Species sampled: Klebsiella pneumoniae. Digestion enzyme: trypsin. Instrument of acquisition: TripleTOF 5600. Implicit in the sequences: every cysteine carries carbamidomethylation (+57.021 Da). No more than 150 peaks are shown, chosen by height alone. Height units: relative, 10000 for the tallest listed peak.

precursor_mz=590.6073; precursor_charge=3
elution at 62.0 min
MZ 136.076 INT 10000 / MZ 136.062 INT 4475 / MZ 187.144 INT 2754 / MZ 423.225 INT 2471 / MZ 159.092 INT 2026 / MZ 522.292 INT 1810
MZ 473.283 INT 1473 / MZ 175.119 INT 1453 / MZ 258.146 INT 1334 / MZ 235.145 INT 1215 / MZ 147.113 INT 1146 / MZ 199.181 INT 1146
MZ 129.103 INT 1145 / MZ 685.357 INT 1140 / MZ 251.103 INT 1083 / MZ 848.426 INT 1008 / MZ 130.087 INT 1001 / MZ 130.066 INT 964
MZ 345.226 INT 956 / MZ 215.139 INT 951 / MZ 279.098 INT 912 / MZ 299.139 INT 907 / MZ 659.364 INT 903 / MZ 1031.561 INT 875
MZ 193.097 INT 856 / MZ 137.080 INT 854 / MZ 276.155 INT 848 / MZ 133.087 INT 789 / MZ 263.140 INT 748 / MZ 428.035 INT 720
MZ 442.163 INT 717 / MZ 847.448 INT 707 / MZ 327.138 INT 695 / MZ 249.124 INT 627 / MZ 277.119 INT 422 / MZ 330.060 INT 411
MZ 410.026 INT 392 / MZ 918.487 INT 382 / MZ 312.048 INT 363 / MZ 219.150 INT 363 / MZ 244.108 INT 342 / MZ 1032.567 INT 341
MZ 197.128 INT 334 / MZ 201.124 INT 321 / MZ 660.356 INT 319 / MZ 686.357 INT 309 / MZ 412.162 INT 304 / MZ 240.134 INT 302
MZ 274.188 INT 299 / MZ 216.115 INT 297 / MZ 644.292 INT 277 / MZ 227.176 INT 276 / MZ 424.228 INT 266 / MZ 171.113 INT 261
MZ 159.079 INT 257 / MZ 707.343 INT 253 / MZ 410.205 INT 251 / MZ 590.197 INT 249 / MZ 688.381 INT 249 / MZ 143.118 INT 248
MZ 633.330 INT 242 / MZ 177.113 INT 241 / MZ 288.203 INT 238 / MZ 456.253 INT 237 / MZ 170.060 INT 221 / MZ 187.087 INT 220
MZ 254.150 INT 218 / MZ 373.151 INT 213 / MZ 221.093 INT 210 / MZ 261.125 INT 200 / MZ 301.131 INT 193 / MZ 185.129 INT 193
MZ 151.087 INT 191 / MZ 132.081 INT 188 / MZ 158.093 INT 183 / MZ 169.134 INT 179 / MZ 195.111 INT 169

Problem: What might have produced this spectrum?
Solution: TLEGWGYDYYVFEK
Confidence: high

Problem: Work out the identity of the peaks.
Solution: 136.076 imm Y, 187.144 a2, 423.225 y3, 159.092 imm W, 522.292 y4, 258.146 y2-18, 235.145 internal YV-28, 147.113 y1, 129.103 y1-18, 685.357 y5, 251.103 internal YD-28, 848.426 y6, 130.087 y1-17, 130.066 y2-17(2+), 215.139 b2, 279.098 internal YD, 193.097 internal GY-28, 137.080 imm Y M+1, 276.155 y2, 263.140 internal YV, 442.163 internal YDY, 249.124 internal FE-28, 277.119 internal FE, 244.108 internal GW, 197.128 b2-18, 686.357 y5 M+1, 216.115 internal GW-28, 424.228 y3 M+1, 410.205 internal YVF, 373.151 internal EGW, 221.093 internal GY, 301.131 internal GWG